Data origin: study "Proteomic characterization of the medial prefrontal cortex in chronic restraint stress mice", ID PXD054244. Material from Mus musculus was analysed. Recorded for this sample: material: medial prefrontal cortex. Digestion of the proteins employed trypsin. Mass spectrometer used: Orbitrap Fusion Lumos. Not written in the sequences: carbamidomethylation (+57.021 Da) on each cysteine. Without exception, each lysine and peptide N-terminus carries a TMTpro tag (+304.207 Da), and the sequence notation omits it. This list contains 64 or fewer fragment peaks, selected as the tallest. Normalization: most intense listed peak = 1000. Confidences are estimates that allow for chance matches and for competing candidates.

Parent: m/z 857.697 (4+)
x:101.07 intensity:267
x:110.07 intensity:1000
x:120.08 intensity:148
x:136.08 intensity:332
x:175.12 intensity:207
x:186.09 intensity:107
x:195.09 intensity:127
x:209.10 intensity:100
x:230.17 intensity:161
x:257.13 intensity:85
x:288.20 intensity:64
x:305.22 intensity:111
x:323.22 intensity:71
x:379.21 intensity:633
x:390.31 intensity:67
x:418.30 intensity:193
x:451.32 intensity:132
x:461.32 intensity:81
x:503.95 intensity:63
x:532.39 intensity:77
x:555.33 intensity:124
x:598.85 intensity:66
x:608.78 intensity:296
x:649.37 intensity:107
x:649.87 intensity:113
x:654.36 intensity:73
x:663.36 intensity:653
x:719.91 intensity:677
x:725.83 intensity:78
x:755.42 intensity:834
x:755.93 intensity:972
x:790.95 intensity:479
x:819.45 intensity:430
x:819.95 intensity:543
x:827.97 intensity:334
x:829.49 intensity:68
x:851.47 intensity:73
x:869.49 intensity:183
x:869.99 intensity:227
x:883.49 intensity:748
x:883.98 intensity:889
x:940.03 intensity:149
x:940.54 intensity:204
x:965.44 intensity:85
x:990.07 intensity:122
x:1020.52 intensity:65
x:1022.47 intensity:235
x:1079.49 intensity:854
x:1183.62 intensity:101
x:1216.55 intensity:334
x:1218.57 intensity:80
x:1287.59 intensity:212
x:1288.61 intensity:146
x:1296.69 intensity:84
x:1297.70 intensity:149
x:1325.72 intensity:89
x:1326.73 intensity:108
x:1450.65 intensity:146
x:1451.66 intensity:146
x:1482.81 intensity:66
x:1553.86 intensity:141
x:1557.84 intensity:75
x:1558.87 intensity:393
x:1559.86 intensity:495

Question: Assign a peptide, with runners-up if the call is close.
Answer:
1. RPYFLQSELAAGQLVYAHGGGGTQQDGFR (confidence 0.99)

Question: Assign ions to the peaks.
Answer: imm. Q at 101.07, imm. H at 110.07, imm. F at 120.08, imm. Y at 136.08, y1+ at 175.12, int. GQ at 186.09, int. HG at 195.09, int. AH at 209.10, int. QQ at 257.13, whole tag at 305.22, y3+ at 379.21, b1+ at 461.32, b6++ at 555.33, b7++ at 598.85, y12++ at 608.78, b8-H2O++ at 654.36, b8++ at 663.36, b9++ at 719.91, y14++ at 725.83, b10++ at 755.42, b10++ 13C at 755.93, b11++ at 790.95, b12++ at 819.45, b12++ 13C at 819.95, b4-NH3+ at 851.47, b13++ at 883.49, b13++ 13C at 883.98, b14++ at 940.03, b14++ 13C at 940.54, y9+ at 965.44, y10+ at 1022.47, y11+ at 1079.49, y12+ at 1216.55, y13+ at 1287.59, b8+ at 1325.72, y14+ at 1450.65, y14+ 13C at 1451.66